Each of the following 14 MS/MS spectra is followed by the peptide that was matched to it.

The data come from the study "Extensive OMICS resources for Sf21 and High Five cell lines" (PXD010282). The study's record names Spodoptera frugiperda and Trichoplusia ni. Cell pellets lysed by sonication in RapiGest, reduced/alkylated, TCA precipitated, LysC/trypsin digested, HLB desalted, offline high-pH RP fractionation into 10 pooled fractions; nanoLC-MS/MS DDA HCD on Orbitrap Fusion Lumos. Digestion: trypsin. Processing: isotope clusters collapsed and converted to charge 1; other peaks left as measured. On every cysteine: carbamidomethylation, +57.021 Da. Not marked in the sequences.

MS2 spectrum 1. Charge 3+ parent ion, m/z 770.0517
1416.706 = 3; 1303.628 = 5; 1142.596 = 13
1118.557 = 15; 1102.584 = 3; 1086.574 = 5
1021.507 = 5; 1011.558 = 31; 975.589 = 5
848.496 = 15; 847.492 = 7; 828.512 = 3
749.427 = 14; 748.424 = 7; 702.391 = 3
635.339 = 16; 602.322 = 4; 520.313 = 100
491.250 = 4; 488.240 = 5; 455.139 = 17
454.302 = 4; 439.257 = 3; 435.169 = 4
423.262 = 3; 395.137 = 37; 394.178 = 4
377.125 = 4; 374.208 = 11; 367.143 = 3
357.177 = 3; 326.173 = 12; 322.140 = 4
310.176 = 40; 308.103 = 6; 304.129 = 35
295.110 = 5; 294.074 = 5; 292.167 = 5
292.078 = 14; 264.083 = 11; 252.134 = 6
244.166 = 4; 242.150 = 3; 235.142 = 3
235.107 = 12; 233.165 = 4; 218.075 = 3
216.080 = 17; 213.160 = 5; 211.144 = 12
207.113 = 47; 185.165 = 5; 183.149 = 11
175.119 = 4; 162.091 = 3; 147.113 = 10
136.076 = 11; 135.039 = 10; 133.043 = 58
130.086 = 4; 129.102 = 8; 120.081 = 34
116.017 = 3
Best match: SSFIQDTIENASETWINKPK [0.90]
Assigned peaks:
ion	m/z
y1	147.113
y2	244.166
y9	1102.584
y12	1416.706
b3	322.140
y1-H2O	129.102
y1-NH3	130.086
y4-NH3++	235.142
y11-H2O++	635.339
b3-H2O	304.129
imm F	120.081

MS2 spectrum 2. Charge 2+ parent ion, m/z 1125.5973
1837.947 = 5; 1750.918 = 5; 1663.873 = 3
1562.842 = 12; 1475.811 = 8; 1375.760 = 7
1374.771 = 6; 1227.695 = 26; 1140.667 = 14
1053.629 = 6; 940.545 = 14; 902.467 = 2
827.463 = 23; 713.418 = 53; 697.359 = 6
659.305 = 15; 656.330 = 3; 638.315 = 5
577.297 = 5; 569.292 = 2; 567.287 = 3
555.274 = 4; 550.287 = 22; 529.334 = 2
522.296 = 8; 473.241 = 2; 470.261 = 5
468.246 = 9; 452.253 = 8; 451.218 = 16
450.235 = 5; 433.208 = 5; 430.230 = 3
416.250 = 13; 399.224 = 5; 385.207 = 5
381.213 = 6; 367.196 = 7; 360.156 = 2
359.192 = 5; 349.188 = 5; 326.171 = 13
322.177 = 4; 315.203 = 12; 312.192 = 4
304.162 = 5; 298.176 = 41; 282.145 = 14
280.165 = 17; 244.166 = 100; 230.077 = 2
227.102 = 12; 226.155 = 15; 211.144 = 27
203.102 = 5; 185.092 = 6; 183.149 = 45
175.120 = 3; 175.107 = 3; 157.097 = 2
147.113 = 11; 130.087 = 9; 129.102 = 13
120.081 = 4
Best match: TTPISSTSTFSSLLNPSLTAPK [0.99]
Assigned peaks:
ion	m/z
y1	147.113
y2	244.166
y3	315.203
y4	416.250
y5	529.334
y7	713.418
y8	827.463
y9	940.545
y10	1053.629
y11	1140.667
y12	1227.695
y13	1374.771
y14	1475.811
y15	1562.842
y17	1750.918
y18	1837.947
b2	203.102
y1-H2O	129.102
y1-NH3	130.087
y2-H2O	226.155
y3-NH3	298.176
y4-NH3	399.224
b2-H2O	185.092
b3-H2O	282.145
b6-H2O	569.292
a2	175.107
internal PI-CO	183.149
internal PI	211.144
internal TPI	312.192
internal PISS	385.207
internal PSLTA	470.261
imm F	120.081

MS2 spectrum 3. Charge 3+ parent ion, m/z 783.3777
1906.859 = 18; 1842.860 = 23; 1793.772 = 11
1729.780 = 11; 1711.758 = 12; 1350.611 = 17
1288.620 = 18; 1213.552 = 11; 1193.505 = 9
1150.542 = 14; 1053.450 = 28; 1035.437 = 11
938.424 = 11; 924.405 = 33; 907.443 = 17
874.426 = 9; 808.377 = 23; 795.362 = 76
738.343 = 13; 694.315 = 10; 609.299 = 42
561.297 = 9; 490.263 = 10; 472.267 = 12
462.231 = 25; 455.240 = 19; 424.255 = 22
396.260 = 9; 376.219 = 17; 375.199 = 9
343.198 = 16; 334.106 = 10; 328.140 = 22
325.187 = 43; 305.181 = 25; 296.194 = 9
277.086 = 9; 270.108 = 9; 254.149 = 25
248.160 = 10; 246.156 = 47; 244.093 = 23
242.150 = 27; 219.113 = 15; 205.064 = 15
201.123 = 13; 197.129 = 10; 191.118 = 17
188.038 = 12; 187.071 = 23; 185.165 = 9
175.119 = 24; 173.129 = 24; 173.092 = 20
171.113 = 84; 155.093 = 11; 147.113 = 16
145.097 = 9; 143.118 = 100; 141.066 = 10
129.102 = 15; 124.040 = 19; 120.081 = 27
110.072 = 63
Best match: GLATVIENEAHFQTEM(ox)ANAGTK [0.99]
Assigned peaks:
ion	m/z
y1	147.113
y2	248.160
y3	305.181
y4	376.219
y5	490.263
y6	561.297
y9	938.424
y11	1213.552
y12	1350.611
y16	1793.772
y17	1906.859
b2	171.113
b3	242.150
b4	343.198
y1-H2O	129.102
y9-CH4SO	874.426
y16-CH4SO	1729.780
y17-CH4SO	1842.860
b4-H2O	325.187
b5-H2O	424.255
a2	143.118
imm H	110.072
imm F	120.081

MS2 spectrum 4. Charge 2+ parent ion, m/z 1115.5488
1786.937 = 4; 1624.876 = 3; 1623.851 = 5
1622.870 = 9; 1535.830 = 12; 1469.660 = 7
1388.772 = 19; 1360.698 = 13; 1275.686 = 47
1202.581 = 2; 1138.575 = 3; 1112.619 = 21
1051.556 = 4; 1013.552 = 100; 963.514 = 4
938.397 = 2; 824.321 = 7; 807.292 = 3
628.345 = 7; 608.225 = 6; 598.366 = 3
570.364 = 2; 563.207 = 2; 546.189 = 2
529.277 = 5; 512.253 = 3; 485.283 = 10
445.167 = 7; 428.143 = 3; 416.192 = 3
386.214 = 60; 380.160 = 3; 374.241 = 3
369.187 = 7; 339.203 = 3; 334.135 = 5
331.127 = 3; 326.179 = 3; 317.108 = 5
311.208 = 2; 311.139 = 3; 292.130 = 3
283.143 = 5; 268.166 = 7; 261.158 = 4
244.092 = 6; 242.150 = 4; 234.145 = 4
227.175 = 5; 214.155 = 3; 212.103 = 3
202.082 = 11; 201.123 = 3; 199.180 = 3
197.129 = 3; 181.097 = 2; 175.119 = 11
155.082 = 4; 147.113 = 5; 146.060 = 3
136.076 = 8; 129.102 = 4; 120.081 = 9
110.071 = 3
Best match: NSDQYSFIYVPNGFIVPGGR [0.99]
Assigned peaks:
ion	m/z
y1	175.119
y4	386.214
y5	485.283
y6	598.366
y10	1013.552
y11	1112.619
y12	1275.686
y13	1388.772
y14	1535.830
y15	1622.870
b2	202.082
b3	317.108
b4	445.167
b5	608.225
y4-NH3	369.187
b4-NH3	428.143
b7-H2O	824.321
b8-NH3	938.397
internal PG	155.082
internal VP	197.129
internal PN	212.103
internal DQ	244.092
internal FI	261.158
internal QY	292.130
internal SDQ	331.127
internal PNGF	416.192
internal PNGFI	529.277
internal PNGFIV	628.345
imm F	120.081
imm Y	136.076

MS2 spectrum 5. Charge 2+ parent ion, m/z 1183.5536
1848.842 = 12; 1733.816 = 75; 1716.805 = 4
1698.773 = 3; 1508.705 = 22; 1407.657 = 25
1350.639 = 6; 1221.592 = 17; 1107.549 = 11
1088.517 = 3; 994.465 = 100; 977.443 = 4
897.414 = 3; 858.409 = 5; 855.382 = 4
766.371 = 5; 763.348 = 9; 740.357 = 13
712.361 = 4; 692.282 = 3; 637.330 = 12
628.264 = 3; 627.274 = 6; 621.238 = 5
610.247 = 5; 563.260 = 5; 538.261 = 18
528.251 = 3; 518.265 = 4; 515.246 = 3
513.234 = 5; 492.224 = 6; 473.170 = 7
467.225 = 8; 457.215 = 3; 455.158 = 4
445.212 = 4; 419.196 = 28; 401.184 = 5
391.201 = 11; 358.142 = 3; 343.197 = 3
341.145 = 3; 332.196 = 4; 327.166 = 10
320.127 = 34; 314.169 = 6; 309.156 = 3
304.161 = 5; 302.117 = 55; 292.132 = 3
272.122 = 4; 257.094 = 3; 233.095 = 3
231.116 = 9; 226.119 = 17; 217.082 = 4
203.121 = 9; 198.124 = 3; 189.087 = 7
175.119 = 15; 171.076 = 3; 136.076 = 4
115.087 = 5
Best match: STMVVDPQTGENIPMEVAYER [0.99]
Assigned peaks:
ion	m/z
y1	175.119
y2	304.161
y3	467.225
y4	538.261
y5	637.330
y6	766.371
y7	897.414
y8	994.465
y9	1107.549
y10	1221.592
y11	1350.639
y12	1407.657
y13	1508.705
y15	1733.816
y16	1848.842
b2	189.087
b3	320.127
b4	419.196
b5	518.265
b8	858.409
y8-NH3	977.443
b2-H2O	171.076
b3-H2O	302.117
b4-H2O	401.184
a3	292.132
a4	391.201
internal PQ-CO	198.124
internal MV-CO	203.121
internal PQ	226.119
internal MV	231.116
internal TM	233.095
internal PQT-H2O	309.156
internal VVD	314.169
internal PQT	327.166
internal DPQ	341.145
internal PME	358.142
internal MVVD	445.212
internal PMEVA	528.251
internal PQTGEN	627.274
imm Y	136.076

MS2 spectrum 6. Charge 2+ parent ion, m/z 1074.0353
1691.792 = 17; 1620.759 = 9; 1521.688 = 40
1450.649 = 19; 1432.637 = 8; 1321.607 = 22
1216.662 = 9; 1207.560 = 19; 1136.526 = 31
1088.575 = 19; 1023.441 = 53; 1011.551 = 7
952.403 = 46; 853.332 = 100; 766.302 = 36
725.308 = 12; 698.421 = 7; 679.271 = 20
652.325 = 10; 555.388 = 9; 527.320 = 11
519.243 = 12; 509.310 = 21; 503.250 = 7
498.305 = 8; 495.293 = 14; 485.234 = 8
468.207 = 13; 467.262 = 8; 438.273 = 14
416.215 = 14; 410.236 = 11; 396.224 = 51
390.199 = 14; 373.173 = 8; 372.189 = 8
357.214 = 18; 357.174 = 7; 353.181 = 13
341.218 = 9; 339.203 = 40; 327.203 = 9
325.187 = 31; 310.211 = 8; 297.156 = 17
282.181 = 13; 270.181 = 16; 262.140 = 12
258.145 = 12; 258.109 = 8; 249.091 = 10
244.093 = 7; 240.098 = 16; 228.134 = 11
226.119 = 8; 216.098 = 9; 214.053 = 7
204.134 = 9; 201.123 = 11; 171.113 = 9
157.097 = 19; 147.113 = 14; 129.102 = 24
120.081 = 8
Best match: GVLSVAVAENALAVSSCEQDK [0.99]
Assigned peaks:
ion	m/z
y1	147.113
y2	262.140
y3	390.199
y4	519.243
y5	679.271
y6	766.302
y7	853.332
y8	952.403
y9	1023.441
y10	1136.526
y11	1207.560
y12	1321.607
y13	1450.649
y14	1521.688
y15	1620.759
y16	1691.792
b2	157.097
b3	270.181
b4	357.214
b6	527.320
b11	1011.551
y3-H2O	372.189
y3-NH3	373.173
y13-H2O	1432.637
b4-H2O	339.203
b5-H2O	438.273
b6-H2O	509.310
a2	129.102
internal VA	171.113
internal LS	201.123
internal EN-CO	216.098
internal EQ-H2O	240.098
internal EN	244.093
internal EQ	258.109
internal SVA	258.145
internal VAVA	341.218

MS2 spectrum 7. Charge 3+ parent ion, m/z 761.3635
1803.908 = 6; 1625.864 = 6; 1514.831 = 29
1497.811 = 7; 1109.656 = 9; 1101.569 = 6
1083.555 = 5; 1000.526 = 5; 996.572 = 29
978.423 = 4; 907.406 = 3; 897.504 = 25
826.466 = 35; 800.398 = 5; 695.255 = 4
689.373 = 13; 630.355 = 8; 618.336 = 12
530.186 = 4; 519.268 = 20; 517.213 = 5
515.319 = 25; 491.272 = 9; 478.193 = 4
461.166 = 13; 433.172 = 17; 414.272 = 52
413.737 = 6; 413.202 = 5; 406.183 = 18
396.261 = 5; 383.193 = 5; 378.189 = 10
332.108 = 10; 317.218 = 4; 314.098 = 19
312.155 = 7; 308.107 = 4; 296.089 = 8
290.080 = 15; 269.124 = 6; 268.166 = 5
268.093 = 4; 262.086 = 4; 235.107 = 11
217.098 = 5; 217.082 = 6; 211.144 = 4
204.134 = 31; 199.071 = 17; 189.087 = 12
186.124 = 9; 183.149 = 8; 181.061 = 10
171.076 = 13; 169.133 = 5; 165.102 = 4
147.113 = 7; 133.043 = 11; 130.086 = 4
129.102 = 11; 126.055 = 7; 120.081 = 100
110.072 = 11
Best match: ESDFCEPGNHIVAPVDTPIGK [0.99]
Assigned peaks:
ion	m/z
y1	147.113
y2	204.134
y3	317.218
y4	414.272
y5	515.319
y8	826.466
y8++	413.737
y9	897.504
y10	996.572
y11	1109.656
y15	1514.831
y17	1803.908
b2	217.082
b3	332.108
y1-H2O	129.102
y1-NH3	130.086
y2-H2O	186.124
y4-H2O	396.261
y15-NH3	1497.811
y16-H2O	1625.864
b2-H2O	199.071
b3-H2O	314.098
b4-H2O	461.166
a2	189.087
internal PI-CO	183.149
internal PI	211.144
internal CE-CO	262.086
internal VAP	268.166
internal PGN	269.124
internal CE	290.080
internal FC	308.107
internal PVD	312.155
internal APVD	383.193
internal PGNH	406.183
internal PVDT	413.202
internal PGNHI	519.268
internal PGNHIV	618.336
imm H	110.072
imm F	120.081
imm C(cam)	133.043

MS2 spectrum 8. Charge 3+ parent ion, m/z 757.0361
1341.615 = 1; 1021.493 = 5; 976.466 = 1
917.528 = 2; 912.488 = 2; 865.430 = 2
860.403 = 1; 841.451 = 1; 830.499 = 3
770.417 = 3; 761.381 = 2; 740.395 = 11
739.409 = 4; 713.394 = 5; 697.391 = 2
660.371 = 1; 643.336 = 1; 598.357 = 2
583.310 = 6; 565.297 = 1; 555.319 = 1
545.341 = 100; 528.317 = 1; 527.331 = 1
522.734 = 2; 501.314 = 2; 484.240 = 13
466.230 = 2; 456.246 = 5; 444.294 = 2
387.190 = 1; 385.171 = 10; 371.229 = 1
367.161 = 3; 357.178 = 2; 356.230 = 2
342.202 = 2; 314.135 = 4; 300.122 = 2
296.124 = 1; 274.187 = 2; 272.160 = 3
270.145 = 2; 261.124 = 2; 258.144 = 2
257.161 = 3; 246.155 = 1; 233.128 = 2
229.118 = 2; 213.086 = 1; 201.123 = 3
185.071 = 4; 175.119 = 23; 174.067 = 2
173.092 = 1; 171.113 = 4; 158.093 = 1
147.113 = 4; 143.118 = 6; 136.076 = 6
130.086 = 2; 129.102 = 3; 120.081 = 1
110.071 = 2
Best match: KQDLLPSDYSTPYSANNVEK [0.90]
Assigned peaks:
ion	m/z
y1	147.113
y7	761.381
y9	1021.493
b2	257.161
b5	598.357
y1-H2O	129.102
y1-NH3	130.086
y2-H2O	258.144
b2-H2O++	120.081
imm Y	136.076

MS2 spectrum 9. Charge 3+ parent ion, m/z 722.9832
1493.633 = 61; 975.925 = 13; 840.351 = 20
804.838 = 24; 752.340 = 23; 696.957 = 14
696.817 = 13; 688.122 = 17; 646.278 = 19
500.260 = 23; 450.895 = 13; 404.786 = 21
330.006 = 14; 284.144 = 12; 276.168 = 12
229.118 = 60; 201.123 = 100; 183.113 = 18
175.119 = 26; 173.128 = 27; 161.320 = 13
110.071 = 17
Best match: LSEGTADTTGHESEHDSHTR [0.90]
Assigned peaks:
ion	m/z
y1	175.119
y2	276.168
y4	500.260
y6	752.340
y11++	646.278
y13	1493.633
y14++	804.838
y15++	840.351
b2	201.123
b2-H2O	183.113
a2	173.128
imm H	110.071

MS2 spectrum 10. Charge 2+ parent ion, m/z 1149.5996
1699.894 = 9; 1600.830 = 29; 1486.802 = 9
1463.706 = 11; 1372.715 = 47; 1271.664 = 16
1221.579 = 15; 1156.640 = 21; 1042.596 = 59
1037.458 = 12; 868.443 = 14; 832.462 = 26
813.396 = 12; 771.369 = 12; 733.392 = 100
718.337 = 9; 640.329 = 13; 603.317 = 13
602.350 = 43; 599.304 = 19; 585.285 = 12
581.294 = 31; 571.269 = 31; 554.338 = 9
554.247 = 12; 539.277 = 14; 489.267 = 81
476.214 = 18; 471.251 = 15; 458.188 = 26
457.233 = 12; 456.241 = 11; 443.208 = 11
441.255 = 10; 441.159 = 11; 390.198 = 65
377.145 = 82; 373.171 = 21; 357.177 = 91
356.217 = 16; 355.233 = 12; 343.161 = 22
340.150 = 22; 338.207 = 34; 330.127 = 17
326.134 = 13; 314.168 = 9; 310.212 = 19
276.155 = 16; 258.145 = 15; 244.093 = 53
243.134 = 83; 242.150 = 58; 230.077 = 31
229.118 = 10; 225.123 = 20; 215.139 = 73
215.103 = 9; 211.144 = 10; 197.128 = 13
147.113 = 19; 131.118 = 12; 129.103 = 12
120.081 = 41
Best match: EILQDVDITDNPLVMIVNEK [0.99]
Assigned peaks:
ion	m/z
y1	147.113
y2	276.155
y3	390.198
y4	489.267
y5	602.350
y6	733.392
y7	832.462
y9	1042.596
y10	1156.640
y11	1271.664
y12	1372.715
y14	1600.830
y15	1699.894
b2	243.134
b3	356.217
b5	599.304
b7	813.396
y1-H2O	129.103
y2-H2O	258.145
y3-NH3	373.171
b2-H2O	225.123
b3-H2O	338.207
b5-H2O	581.294
a2	215.139
internal PL	211.144
internal DV	215.103
internal DI	229.118
internal DN	230.077
internal LQ	242.150
internal QD	244.093
internal PLV	310.212
internal QDV	343.161
internal ILQ	355.233
internal LQD	357.177
internal PLVM	441.255
internal QDVD	458.188
internal PLVMI	554.338

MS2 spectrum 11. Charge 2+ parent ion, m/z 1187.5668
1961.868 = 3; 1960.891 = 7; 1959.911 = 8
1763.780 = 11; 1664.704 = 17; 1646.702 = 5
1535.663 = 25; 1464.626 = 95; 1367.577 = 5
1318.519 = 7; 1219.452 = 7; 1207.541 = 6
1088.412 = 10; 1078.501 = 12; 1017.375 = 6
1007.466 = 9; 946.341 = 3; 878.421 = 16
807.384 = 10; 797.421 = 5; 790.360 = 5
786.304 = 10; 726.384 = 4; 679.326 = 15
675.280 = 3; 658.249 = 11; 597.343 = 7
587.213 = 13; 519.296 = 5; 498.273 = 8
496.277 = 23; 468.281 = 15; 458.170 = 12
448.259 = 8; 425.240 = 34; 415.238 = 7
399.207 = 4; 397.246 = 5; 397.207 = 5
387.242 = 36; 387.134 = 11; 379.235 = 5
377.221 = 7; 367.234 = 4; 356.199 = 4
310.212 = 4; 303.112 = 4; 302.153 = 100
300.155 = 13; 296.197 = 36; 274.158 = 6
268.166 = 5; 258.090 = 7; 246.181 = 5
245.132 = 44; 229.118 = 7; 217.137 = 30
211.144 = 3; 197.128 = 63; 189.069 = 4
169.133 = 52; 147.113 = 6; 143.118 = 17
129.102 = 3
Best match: LMGIPVVEAPCEAEAQCAAMVK [0.99]
Assigned peaks:
ion	m/z
y1	147.113
y2	246.181
y3	377.221
y4	448.259
y5	519.296
y6	679.326
y7	807.384
y8	878.421
y9	1007.466
y10	1078.501
y11	1207.541
y12	1367.577
y13	1464.626
y14	1535.663
y15	1664.704
y16	1763.780
y18	1959.911
b2	245.132
b3	302.153
b4	415.238
y1-H2O	129.102
y7-NH3	790.360
y12-H2O++	675.280
y15-H2O	1646.702
a2	217.137
a3	274.158
a4	387.242
internal PV-CO	169.133
internal MG	189.069
internal PV	197.128
internal IP	211.144
internal VE	229.118
internal PC	258.090
internal GIP	268.166
internal PVV	296.197
internal VEA	300.155
internal CAA	303.112
internal IPV	310.212
internal GIPV	367.234
internal PCE	387.134
internal VEAP	397.207
internal MGIP	399.207
internal PVVE	425.240
internal EAPC	458.170
internal PVVEA	496.277
internal PCEAE	587.213
internal PCEAEA	658.249

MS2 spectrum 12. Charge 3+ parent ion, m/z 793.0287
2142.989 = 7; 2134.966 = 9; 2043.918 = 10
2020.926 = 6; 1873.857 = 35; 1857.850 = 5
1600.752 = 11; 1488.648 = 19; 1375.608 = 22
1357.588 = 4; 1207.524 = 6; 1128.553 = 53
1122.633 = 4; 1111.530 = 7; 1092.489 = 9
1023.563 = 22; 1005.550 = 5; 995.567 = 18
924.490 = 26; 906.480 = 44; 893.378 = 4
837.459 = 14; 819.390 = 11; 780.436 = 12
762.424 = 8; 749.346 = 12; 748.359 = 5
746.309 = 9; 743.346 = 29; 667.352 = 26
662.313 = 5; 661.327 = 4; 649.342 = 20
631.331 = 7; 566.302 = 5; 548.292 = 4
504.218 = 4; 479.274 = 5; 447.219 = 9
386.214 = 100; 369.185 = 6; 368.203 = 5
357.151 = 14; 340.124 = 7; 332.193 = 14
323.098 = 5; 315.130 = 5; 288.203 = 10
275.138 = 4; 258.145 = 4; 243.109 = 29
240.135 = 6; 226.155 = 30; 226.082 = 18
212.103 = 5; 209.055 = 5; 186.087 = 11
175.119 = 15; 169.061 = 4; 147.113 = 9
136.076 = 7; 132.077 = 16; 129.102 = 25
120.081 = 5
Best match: NQNFPNQQYDPNRPYDPNR [0.90]
Assigned peaks:
ion	m/z
y1	175.119
y3	386.214
y9	1128.553
y15	1873.857
y16	2020.926
y17	2134.966
b2	243.109
b3	357.151
b4	504.218
y3-H2O	368.203
y3-NH3	369.185
y6-H2O	743.346
y9-NH3	1111.530
b2-NH3	226.082
b3-NH3	340.124
internal PNQQYD	746.309
imm F	120.081
imm Y	136.076

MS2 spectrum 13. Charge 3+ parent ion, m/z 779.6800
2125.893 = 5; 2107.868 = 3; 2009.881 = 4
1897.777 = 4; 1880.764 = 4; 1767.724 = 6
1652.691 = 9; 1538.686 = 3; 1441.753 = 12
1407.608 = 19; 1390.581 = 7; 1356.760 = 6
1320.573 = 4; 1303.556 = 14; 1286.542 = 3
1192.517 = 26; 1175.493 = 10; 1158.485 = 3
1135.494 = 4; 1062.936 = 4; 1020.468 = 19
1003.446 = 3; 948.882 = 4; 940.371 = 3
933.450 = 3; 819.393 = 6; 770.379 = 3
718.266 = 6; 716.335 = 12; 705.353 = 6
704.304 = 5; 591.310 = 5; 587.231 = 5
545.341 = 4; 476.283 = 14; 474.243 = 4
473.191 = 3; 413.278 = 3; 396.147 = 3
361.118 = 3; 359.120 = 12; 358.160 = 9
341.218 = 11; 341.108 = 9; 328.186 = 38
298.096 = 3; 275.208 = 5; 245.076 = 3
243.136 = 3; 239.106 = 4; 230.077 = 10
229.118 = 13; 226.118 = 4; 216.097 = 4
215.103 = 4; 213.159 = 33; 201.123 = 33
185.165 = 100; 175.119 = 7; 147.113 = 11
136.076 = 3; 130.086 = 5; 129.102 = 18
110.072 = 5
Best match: IVDIEDNMSQGDSNNNDSNKK [0.99]
Assigned peaks:
ion	m/z
y1	147.113
y2	275.208
y4	476.283
y5	591.310
y6	705.353
y7	819.393
y9	1020.468
y10	1135.494
y11	1192.517
y12	1320.573
y13	1407.608
y13++	704.304
y15	1652.691
y16	1767.724
y17++	948.882
y19++	1062.936
b2	213.159
b3	328.186
y1-H2O	129.102
y1-NH3	130.086
y9-NH3	1003.446
y11-NH3	1175.493
y12-NH3	1303.556
y13-NH3	1390.581
y17-NH3++	940.371
a2	185.165
internal DI-CO	201.123
internal VD	215.103
internal SQ	216.097
internal DI	229.118
internal DN	230.077
internal IE	243.136
internal ED	245.076
internal EDN-H2O	341.108
internal DIE	358.160
internal EDN	359.120
internal DNM	361.118

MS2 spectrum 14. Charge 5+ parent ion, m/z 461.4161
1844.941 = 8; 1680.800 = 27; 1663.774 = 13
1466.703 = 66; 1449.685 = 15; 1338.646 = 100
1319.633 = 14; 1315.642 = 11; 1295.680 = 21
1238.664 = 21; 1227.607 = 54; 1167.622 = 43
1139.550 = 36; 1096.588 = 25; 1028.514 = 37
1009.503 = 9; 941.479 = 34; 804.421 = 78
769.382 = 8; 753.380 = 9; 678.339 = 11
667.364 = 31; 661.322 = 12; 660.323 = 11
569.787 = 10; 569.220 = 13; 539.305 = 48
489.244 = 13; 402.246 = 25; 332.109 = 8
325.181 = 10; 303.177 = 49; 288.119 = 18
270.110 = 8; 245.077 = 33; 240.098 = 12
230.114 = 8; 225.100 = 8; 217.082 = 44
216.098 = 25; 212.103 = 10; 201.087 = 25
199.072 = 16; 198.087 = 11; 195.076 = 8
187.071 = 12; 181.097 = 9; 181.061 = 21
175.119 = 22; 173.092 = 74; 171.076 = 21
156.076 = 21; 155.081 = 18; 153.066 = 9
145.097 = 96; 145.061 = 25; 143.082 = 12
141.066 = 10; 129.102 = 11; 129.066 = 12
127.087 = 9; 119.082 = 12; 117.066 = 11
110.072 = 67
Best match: TADESTNTQQAQSHHQHVGAR [0.99]
Assigned peaks:
ion	m/z
y1	175.119
y3	303.177
y4	402.246
y5	539.305
y6	667.364
y7	804.421
y8	941.479
y9	1028.514
y11	1227.607
y12++	678.339
b2	173.092
b3	288.119
y10-NH3	1139.550
y10-H2O++	569.787
y12-NH3	1338.646
y13-NH3	1466.703
y15-H2O	1680.800
b2-H2O	155.081
b3-H2O	270.110
a2	145.097
internal GA	129.066
internal AD	187.071
internal TN-H2O	198.087
internal ES-H2O	199.072
internal TQ-H2O	212.103
internal TN	216.098
internal ES	217.082
internal SH	225.100
internal TQ	230.114
internal DE	245.077
internal DES	332.109
imm H	110.072